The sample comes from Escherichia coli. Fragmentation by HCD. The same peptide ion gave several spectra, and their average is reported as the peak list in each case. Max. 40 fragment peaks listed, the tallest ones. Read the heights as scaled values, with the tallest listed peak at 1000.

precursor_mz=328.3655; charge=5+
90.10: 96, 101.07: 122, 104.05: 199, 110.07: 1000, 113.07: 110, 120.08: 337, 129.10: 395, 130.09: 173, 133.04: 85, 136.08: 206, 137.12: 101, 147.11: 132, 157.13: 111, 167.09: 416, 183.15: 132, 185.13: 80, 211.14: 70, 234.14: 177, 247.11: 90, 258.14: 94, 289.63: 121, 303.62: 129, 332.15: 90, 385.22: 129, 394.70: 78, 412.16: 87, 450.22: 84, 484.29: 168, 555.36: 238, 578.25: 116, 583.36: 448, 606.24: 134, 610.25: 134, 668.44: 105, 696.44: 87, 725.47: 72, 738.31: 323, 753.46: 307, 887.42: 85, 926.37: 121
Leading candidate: LRDVVIGM[Oxidation]GAC[Carbamidomethyl]TDSK (confidence 0.99)
Modifications: oxidation on M8 and carbamidomethylation on C11
Calculated monoisotopic mass: 1636.7913 Da
Backbone bonds with an ion: 10 of 14
Order not fixed by the main ion series: L1-D3, G9-A10, T12-D13
Peak labels: y1 = 147.11 | y2 = 234.14 | y4 = 450.22 | y5 = 610.25 | y7 = 738.31 | b3 = 385.22 | b4 = 484.29 | b5 = 583.36 | b6 = 696.44 | b7 = 753.46 | y1-H2O = 129.10 | y1-NH3 = 130.09 | y3-NH3 = 332.15 | a5 = 555.36 | a6 = 668.44 | a7 = 725.47 | imm(M) = 104.05 | imm(C(cam)) = 133.04